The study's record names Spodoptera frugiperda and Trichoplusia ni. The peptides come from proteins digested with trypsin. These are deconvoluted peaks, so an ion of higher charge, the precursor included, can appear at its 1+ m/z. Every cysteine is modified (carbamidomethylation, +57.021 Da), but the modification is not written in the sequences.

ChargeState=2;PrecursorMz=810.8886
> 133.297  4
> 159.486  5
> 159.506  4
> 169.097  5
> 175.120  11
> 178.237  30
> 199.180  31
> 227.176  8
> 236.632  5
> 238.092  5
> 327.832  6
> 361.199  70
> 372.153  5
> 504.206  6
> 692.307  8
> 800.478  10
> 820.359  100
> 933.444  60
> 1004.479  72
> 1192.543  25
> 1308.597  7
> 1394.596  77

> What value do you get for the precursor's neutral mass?
Take the m/z, subtract 1.00728, multiply what remains by 2, and you get 1619.763 Da.

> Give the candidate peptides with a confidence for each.
LLSDGMALGASEDWR (0.99)

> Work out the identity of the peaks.
175.120	y1
199.180	a2
227.176	b2
361.199	y2
692.307	y5
820.359	y7
933.444	y8
1004.479	y9
1192.543	y11
1394.596	y13

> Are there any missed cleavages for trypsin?
None.